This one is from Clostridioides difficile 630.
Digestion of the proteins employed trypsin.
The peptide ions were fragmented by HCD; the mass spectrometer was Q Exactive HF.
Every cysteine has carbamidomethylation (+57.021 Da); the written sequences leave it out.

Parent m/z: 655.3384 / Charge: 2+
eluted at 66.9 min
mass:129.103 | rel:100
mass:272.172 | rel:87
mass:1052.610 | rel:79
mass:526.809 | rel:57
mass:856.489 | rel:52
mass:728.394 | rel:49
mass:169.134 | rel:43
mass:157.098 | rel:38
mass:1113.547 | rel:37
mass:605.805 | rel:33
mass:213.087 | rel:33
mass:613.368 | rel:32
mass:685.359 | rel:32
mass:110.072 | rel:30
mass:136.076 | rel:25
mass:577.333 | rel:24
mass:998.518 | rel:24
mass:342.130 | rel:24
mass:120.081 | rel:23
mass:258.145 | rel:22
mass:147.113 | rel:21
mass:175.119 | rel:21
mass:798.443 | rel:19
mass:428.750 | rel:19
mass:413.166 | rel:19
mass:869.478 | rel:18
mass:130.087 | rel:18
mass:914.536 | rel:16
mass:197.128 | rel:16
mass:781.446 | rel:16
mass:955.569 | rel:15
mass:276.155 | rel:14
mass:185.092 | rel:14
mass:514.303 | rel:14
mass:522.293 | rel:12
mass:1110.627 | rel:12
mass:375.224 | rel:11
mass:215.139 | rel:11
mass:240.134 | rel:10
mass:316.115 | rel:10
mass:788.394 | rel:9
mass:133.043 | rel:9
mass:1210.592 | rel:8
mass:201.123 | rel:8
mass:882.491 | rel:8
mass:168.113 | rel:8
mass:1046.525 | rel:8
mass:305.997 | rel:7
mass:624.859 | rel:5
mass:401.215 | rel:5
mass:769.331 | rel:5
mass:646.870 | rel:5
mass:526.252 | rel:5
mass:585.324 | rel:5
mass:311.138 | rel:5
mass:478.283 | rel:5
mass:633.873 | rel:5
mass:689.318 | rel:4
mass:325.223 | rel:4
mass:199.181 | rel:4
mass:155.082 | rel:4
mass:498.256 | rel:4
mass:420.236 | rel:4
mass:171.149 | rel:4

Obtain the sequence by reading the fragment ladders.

For precursor m/z 655.3384 and charge 2+: neutral mass 1308.662 Da.

From a start of water plus a proton (19.018), the y ions read from the C-terminal end:
y1 147.113: +128.095 = K
y2 276.155: +129.042 = E
y3 375.224: +99.069 = V
y4 522.293: +147.069 = F
y5 685.359: +163.066 = Y
y6 798.443: +113.084 = L/I
y7 869.478: +71.035 = A
y8 998.518: +129.040 = E
y9 1113.547: +115.029 = D
y10 1210.592: +97.045 = P
The whole peptide (MH+) lies 99.08 above the last y ion, matching V

Spectrum assigned to VPDEAIYFVEK (calc. 1308.660 Da). These steps cannot tell L from I.

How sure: 99%
Fragment assignments:
120.081  imm F
129.103  y1-H2O
130.087  y1-NH3
136.076  imm Y
147.113  y1
169.134  a2
197.128  b2
258.145  y2-H2O
276.155  y2
316.115  internal DEA
342.130  internal PDE
375.224  y3
413.166  internal PDEA
522.293  y4
526.252  internal PDEAI
605.805  y10++
685.359  y5
689.318  internal PDEAIY
798.443  y6
869.478  y7
998.518  y8
1113.547  y9
1210.592  y10